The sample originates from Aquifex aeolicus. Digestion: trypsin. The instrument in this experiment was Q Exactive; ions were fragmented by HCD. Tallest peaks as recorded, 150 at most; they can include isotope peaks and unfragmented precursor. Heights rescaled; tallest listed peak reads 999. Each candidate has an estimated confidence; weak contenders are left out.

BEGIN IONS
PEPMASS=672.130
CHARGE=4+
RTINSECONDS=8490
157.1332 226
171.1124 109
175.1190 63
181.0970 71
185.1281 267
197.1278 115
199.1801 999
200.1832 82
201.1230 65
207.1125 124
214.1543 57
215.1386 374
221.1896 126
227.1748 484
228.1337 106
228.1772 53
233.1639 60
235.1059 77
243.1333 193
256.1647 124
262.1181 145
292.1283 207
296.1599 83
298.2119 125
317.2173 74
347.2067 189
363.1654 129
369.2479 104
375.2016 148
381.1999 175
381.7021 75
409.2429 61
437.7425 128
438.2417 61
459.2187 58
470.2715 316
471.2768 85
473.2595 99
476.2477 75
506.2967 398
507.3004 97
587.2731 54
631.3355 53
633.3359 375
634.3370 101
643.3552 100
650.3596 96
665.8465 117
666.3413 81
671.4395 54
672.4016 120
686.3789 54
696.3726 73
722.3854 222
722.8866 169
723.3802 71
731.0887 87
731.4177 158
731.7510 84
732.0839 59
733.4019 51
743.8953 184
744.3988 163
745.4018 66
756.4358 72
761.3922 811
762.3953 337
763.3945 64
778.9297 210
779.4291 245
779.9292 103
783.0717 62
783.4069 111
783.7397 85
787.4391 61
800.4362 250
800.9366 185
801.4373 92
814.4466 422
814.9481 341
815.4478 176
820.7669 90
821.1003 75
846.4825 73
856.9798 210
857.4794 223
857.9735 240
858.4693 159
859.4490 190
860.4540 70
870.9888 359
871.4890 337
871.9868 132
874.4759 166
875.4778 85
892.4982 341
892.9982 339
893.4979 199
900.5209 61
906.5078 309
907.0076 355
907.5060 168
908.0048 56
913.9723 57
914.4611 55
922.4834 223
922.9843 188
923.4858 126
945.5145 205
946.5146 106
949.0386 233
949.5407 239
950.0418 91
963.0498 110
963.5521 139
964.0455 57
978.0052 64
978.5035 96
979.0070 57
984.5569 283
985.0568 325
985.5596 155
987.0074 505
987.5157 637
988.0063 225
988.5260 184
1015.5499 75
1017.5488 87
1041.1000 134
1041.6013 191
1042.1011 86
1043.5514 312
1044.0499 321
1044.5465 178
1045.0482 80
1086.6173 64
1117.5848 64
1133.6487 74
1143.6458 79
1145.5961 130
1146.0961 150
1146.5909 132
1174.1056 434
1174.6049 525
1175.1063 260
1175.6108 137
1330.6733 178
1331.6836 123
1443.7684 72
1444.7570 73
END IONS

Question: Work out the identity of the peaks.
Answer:
- 317.2173: y3
- 631.3355: y6
- 859.4490: y8
- 1086.6173: y10
- 1330.6733: y12
- 665.8465: y12²⁺
- 1443.7684: y13
- 722.3854: y13²⁺
- 778.9297: y14²⁺
- 814.4466: y15²⁺
- 870.9888: y16²⁺
- 906.5078: y17²⁺
- 963.0498: y18²⁺
- 470.2715: b4
- 633.3359: b5
- 761.3922: b6
- 381.1999: b6²⁺
- 874.4759: b7
- 437.7425: b7²⁺
- 945.5145: b8
- 473.2595: b8²⁺
- 800.4362: b14²⁺
- 733.4019: a6
- 846.4825: a7
- 256.1647: int. ALA
- 298.2119: int. IAL
- 363.1654: int. AYQ
- 369.2479: int. IALA
- 476.2477: int. IAYQ
- 381.7021: b6²⁺ iso1
- 438.2417: b7²⁺ iso1
- 471.2768: b4 iso1
- 634.3370: b5 iso1
- 722.8866: y13²⁺ iso1
- 762.3953: b6 iso1
- 763.3945: b6 iso2
- 779.4291: y14²⁺ iso1
- 779.9292: y14²⁺ iso2
- 800.9366: b14²⁺ iso1
- 801.4373: b14²⁺ iso2
- 814.9481: y15²⁺ iso1
- 815.4478: y15²⁺ iso2
- 860.4540: y8 iso1
- 871.4890: y16²⁺ iso1
- 871.9868: y16²⁺ iso2
- 875.4778: b7 iso1
- 907.0076: y17²⁺ iso1
- 907.5060: y17²⁺ iso2
- 908.0048: y17²⁺ iso3
- 946.5146: b8 iso1
- 963.5521: y18²⁺ iso1
- 964.0455: y18²⁺ iso2
- 1331.6836: y12 iso1

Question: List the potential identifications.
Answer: REIAYQIALALLDEVKDLENAGIK
Certainty: 90%